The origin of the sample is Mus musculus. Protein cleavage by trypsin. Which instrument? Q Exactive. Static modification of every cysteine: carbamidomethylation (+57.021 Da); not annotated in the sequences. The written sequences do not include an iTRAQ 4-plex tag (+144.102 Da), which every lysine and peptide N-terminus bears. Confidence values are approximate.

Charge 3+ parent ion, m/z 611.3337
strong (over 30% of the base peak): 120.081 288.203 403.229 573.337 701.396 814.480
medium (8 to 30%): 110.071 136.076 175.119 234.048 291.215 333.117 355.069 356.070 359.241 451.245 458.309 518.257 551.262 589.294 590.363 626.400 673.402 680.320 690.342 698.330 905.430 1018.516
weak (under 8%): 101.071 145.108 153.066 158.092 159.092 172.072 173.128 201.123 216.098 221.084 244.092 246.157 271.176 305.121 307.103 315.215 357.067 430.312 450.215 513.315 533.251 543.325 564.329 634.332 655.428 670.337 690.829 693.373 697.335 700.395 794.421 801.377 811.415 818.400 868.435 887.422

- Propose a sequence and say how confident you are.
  {"TLVDQILSQTAN[+0.9840]DLR": "99%"}

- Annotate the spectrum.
  175.119 y1, 288.203 y2, 403.229 y3, 518.257 y4, 589.294 y5, 690.342 y6, 818.400 y7, 905.430 y8, 1018.516 y9, 246.157 b1, 359.241 b2, 458.309 b3, 573.337 b4, 701.396 b5, 814.480 b6, 158.092 y1-NH3, 271.176 y2-NH3, 801.377 y7-NH3, 887.422 y8-H2O, 430.312 a3, 673.402 a5, 173.128 int LS-CO, 201.123 int LS, 216.098 int SQ, 244.092 int DQ, 101.071 immonium Q, 145.108 cleaved tag

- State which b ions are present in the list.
  b1, b2, b3, b4, b5 and b6.

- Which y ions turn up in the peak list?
  y1, y2, y3, y4, y5, y6, y7, y8 and y9.

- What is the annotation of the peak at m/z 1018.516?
  m/z 1018.516 is identified as y9, representing the last 9 residues (LSQTANDLR), charge 1+.

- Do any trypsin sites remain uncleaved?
  None were missed.